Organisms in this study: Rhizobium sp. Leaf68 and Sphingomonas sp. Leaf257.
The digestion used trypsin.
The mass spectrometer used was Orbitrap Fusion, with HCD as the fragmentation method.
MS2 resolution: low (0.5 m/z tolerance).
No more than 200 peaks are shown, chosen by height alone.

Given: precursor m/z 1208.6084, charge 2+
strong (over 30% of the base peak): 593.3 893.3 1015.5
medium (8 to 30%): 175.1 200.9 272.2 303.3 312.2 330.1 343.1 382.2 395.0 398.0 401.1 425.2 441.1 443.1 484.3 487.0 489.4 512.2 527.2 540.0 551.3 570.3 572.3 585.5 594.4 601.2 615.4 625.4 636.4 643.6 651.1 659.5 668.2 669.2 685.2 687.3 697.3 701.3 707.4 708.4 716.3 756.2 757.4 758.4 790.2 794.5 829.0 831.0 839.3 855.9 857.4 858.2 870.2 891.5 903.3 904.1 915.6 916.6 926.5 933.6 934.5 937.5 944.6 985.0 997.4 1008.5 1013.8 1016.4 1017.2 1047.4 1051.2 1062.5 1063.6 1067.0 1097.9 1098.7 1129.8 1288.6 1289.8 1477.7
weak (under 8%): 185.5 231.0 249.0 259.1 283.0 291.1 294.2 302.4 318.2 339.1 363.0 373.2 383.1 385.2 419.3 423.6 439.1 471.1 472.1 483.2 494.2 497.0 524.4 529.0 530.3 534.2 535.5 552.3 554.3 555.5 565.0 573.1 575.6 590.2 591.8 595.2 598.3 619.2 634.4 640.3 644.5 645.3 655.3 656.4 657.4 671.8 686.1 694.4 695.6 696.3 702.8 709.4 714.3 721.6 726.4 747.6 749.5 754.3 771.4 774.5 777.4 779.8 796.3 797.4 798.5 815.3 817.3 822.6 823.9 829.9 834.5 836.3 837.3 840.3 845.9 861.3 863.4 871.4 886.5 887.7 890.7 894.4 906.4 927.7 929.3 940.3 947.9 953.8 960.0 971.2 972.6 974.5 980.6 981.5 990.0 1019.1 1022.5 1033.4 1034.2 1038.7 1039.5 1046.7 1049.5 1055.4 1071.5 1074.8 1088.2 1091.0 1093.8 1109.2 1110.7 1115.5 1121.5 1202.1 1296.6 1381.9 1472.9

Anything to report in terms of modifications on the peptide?
None.

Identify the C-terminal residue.
R, arginine.

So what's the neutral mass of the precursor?
With 1.00728 as the proton mass, (m/z − 1.00728) × 2 = 2415.202 Da.

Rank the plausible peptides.
IEEAEAATEALPQGLANDPAIHR, probability 99%

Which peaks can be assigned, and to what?
- 175.1: y1
- 312.2: y2
- 425.2: y3 or b4-H2O
- 443.1: b4
- 554.3: b5-H2O
- 572.3: b5
- 593.3: y5
- 594.4: y5+i
- 625.4: b6-H2O
- 696.3: b7-H2O
- 714.3: b7
- 797.4: b8-H2O
- 815.3: b8
- 893.3: y8
- 894.4: y8+i
- 926.5: b9-H2O
- 997.4: b10-H2O
- 1015.5: b10
- 1016.4: b10+i
- 1063.6: y10
- 1288.6: y12
- 1289.8: y12+i

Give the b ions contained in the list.
b4, b5, b7, b8 and b10.

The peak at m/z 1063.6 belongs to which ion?
The peak at m/z 1063.6 belongs to y10, i.e. the last 10 residues (GLANDPAIHR), charge 1+.